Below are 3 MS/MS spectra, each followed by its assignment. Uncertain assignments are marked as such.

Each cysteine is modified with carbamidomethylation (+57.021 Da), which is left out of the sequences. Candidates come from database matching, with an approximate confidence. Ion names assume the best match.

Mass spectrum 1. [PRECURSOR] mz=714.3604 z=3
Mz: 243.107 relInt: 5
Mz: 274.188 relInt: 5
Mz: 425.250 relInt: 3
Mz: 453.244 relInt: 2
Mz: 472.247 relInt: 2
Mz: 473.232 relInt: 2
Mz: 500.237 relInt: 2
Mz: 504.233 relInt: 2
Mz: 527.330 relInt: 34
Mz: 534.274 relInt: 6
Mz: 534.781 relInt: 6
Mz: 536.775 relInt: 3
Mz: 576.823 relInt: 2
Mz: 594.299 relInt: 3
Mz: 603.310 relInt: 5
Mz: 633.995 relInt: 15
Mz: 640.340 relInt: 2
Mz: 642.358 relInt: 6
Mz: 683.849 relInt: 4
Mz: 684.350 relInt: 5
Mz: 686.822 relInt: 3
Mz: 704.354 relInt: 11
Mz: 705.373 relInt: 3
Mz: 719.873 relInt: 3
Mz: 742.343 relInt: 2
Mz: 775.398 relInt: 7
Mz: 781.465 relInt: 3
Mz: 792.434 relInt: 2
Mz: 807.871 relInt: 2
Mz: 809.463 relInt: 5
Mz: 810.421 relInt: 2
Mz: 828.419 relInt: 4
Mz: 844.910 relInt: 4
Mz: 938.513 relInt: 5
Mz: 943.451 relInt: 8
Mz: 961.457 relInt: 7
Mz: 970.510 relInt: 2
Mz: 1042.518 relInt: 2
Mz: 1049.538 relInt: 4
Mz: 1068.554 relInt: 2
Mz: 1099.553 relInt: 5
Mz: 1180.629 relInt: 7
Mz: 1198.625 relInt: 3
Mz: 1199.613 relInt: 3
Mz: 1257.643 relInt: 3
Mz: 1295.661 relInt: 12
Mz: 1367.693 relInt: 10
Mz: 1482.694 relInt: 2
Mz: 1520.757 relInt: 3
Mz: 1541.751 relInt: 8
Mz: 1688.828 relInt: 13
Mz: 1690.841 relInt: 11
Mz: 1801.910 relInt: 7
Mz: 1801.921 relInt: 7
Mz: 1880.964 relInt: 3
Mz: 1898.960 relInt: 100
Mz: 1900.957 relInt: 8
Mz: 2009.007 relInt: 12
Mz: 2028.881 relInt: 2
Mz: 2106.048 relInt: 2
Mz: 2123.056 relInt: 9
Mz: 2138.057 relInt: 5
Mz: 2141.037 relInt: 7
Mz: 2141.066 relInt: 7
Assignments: 527.330 (y5), 642.358 (y6 +D), 828.419 (y8 +DA), 943.451 (y9 +D), 1042.518 (y10 +V), 1541.751 (y14), 1688.828 (y15 +F), 844.910 (y15 2+), 1801.910 (y16 +L), 1898.960 (y17 +P), 243.107 (b3 +GGQ), 453.244 (b5 +PL), 970.510 (b9), 1099.553 (b10 +E), 1198.625 (b11 +V), 807.871 (b15 2+), 810.421 (y8-H2O), 1880.964 (y17-H2O), 2009.007 (y18-H2O), 1482.694 (b14-NH3), 425.250 (a5), 2141.066 (prec)
Call: GGQPLFDRVEVDDADPAALR
Certainty: 0.99
Precursor neutral mass: 2140.059 Da | Residues whose order the peaks leave open: G1-Q3, D7-V9, D13-A14, P16-R20

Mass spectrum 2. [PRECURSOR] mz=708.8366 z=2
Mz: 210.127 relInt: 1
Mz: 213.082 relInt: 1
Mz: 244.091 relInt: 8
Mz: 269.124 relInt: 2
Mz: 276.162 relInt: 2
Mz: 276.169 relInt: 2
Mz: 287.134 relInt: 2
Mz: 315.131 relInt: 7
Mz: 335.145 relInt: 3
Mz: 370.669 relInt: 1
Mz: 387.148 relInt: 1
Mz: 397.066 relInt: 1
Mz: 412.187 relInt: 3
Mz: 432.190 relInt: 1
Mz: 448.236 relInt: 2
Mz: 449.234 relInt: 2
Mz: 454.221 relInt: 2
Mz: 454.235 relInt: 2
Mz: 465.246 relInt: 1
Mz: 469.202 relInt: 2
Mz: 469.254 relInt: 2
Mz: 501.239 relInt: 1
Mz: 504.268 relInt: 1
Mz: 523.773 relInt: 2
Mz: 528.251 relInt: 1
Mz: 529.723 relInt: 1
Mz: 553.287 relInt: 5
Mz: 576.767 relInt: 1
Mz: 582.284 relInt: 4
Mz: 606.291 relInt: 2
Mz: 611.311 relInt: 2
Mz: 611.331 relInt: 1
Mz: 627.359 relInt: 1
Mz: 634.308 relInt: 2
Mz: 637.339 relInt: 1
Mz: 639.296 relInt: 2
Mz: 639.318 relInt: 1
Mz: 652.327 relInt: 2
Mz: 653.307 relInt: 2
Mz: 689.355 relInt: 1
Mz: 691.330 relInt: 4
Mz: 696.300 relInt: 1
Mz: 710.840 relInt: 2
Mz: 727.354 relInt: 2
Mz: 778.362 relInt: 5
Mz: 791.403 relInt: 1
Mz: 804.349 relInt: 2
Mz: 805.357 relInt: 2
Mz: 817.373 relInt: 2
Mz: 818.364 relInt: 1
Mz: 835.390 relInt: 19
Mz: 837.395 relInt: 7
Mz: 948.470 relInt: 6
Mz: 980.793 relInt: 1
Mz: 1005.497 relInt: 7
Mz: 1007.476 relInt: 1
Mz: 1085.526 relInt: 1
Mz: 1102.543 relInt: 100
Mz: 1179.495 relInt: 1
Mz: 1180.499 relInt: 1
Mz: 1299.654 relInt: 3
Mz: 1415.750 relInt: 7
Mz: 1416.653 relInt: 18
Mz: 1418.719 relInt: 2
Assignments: 335.145 (y2 +CR), 448.236 (y3 +L), 634.308 (y4 +W), 691.330 (y5 +G), 778.362 (y6 +S), 835.390 (y7 +G), 948.470 (y8 +L), 1005.497 (y9 +G), 1102.543 (y10 +P), 244.091 (b3 +ADG), 315.131 (b4 +A), 412.187 (b5 +P), 469.202 (b6 +G), 582.284 (b7 +L), 639.318 (b8 +G), 817.373 (y7-H2O), 818.364 (y7-NH3), 1085.526 (y10-NH3), 287.134 (a4), 611.311 (a8)
Call: ADGAPGLGSGWLCR
Certainty: 0.99
Precursor neutral mass: 1415.659 Da | Residues whose order the peaks leave open: A1-G3, C13-R14

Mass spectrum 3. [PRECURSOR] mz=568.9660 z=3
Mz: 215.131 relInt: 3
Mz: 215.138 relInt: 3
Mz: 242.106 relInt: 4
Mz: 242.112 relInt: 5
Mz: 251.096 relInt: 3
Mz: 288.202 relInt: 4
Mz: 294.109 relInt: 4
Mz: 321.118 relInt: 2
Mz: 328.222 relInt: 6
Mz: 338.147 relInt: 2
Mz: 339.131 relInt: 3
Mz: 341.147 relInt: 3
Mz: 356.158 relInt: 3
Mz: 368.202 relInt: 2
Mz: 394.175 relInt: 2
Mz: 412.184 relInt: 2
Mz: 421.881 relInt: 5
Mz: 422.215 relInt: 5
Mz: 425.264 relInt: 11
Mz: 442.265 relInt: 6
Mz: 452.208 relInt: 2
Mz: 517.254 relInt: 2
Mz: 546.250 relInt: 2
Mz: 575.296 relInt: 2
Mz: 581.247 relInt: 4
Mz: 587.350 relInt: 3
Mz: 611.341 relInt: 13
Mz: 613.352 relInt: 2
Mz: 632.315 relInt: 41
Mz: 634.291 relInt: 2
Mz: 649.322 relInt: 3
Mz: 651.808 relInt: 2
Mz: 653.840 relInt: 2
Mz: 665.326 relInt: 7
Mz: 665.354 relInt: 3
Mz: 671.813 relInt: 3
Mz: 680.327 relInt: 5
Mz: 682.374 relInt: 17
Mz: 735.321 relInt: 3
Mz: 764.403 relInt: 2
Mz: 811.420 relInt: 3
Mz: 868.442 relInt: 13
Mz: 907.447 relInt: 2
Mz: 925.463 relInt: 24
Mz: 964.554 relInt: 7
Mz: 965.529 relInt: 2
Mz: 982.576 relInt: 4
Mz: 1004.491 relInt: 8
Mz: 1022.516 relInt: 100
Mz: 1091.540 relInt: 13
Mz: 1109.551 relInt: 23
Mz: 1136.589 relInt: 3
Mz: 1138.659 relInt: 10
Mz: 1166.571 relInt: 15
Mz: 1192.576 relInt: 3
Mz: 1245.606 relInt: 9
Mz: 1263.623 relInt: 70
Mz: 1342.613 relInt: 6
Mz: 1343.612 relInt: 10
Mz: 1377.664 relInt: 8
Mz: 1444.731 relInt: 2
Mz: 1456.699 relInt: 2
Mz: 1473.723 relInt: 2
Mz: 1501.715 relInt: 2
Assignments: 288.202 (y2 +LR), 425.264 (y3 +H), 611.341 (y4 +W), 682.374 (y5 +A), 811.420 (y6 +E), 868.442 (y7 +G), 925.463 (y8 +G), 1022.516 (y9 +P), 1109.551 (y10 +S), 1166.571 (y11 +G), 1263.623 (y12 +P), 632.315 (y12 2+), 1377.664 (y13 +N), 215.138 (b2 +TL), 328.222 (b3 +L), 442.265 (b4 +N), 907.447 (y8-H2O), 1091.540 (y10-H2O), 1245.606 (y12-H2O), 680.327 (y13-H2O 2+), 1473.723 (y14-NH3), 242.112 (internal PGS), 341.147 (internal PGGE), 356.158 (internal NPGS), 412.184 (internal PGGEA)
Call: TLLNPGSPGGEAWHLR
Certainty: 0.65
Next best: TLLNPGSPGGEAWHIR [0.30]
Mass alone cannot separate the I and L versions.
Precursor neutral mass: 1703.876 Da

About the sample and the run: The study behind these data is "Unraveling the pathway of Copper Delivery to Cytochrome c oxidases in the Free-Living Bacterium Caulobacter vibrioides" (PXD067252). Species of origin: Caulobacter vibrioides NA1000. Digested with trypsin. The instrument was timsTOF Pro.